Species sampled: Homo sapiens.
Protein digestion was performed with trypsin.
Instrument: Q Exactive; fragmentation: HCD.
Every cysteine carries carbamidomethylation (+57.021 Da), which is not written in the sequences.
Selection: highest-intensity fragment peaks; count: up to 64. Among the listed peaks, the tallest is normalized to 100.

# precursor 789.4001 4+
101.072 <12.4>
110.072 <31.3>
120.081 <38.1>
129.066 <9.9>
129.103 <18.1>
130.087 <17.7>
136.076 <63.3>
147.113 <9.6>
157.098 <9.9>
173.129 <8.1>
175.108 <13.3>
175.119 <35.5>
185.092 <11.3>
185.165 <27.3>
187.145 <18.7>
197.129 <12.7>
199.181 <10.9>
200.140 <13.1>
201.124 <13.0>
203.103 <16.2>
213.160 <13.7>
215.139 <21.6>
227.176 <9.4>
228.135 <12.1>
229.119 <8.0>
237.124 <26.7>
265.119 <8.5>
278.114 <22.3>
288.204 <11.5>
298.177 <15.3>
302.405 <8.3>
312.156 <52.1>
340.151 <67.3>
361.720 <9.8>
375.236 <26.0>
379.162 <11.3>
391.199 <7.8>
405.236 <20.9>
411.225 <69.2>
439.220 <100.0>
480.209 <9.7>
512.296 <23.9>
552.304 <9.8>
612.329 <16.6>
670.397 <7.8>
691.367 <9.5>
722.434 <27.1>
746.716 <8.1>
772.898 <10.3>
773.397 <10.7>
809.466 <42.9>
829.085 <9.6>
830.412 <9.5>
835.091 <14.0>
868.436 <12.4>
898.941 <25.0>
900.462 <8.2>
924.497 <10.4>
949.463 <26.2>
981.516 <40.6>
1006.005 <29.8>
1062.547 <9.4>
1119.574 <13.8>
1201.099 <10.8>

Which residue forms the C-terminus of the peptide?
That is arginine (R).

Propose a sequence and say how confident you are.
[Gln->pyro-Glu]-QDIVLTTYNILTHDYGTK[GG]GDSPLHSIR
Est. probability: 99%

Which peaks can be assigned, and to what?
175.119 -> y1; 288.204 -> y2; 375.236 -> y3; 512.296 -> y4; 722.434 -> y6; 361.720 -> y6++; 809.466 -> y7; 405.236 -> y7++; 924.497 -> y8; 981.516 -> y9; 612.329 -> y10++; 691.367 -> y12++; 772.898 -> y13++; 830.412 -> y14++; 898.941 -> y15++; 949.463 -> y16++; 1006.005 -> y17++; 1062.547 -> y18++; 1119.574 -> y19++; 746.716 -> y19+++; 1201.099 -> y20++; 868.436 -> y22+++; 340.151 -> b3; 439.220 -> b4; 552.304 -> b5; 312.156 -> a3; 411.225 -> a4; 157.098 -> internal-SP-CO; 173.129 -> internal-SI-CO; 175.108 -> internal-TT-CO; 185.092 -> internal-SP; 185.165 -> internal-IV-CO; 187.145 -> internal-LT-CO; 197.129 -> internal-LT-H2O; 199.181 -> internal-IL-CO; 200.140 -> internal-NI-CO; 201.124 -> internal-SI; 203.103 -> internal-TT; 213.160 -> internal-IV; 215.139 -> internal-LT; 227.176 -> internal-IL; 228.135 -> internal-NI; 229.119 -> internal-DI; 237.124 -> internal-TY-CO; 265.119 -> internal-TY; 278.114 -> internal-YN; 298.177 -> internal-SPL; 379.162 -> internal-TYN; 391.199 -> internal-YNI; 480.209 -> internal-TTYN; 101.072 -> Q immonium; 110.072 -> H immonium; 136.076 -> Y immonium; 773.397 -> y13++ M+1

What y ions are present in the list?
y1, y2, y3, y4, y6, y7, y8, y9, y10, y12, y13, y14, y15, y16, y17, y18, y19, y20 and y22.